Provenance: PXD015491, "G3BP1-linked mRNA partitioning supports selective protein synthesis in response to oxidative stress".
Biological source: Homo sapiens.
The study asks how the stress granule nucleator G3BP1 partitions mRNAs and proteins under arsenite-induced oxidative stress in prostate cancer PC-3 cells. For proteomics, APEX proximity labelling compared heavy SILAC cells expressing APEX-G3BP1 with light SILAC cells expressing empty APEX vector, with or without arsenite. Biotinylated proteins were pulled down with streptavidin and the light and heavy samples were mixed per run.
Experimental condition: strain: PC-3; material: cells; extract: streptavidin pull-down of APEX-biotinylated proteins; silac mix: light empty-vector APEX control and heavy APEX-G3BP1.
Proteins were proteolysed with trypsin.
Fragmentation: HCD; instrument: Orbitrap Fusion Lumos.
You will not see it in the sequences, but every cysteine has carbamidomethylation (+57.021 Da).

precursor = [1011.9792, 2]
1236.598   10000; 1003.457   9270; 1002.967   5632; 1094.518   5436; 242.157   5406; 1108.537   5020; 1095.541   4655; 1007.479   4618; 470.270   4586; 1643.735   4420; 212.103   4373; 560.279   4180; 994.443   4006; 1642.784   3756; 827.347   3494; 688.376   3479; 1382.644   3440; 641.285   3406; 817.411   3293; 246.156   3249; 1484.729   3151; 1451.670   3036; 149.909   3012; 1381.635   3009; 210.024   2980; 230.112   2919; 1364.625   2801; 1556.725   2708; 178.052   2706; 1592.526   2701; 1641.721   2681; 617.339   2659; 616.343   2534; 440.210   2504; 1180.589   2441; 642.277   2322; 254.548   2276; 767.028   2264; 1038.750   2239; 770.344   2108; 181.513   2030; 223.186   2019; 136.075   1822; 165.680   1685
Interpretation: QTIDNSQGAYQEAFDISK[Label:13C(6)15N(2)]
Confidence: 0.99
Monoisotopic mass: 2021.9422 Da | Intensity explained: 48% | Bond coverage: 9 of 17 | From protein: 14-3-3 protein theta (YWHAQ, P27348) | Position in protein: 140-157 | Organism: Homo sapiens | Stretches of unproven order: Q1-T2, I3-N5, S6-Q7, G8-A9, Y10-Q11, D15-I16, S17-K18
Peak annotations:
m/z 136.075: imm. Y
m/z 212.103: b2-H2O
m/z 230.112: b2
m/z 242.157: y2
m/z 440.210: b4-H2O
m/z 470.270: y4
m/z 617.339: y5
m/z 641.285: b6-H2O
m/z 642.277: b6-NH3
m/z 688.376: y6
m/z 770.344: b7-NH3
m/z 817.411: y7
m/z 827.347: b8-NH3
m/z 1002.967: p-H2O²⁺
m/z 1003.457: p-NH3²⁺
m/z 1108.537: y9
m/z 1236.598: y11
m/z 1451.670: y13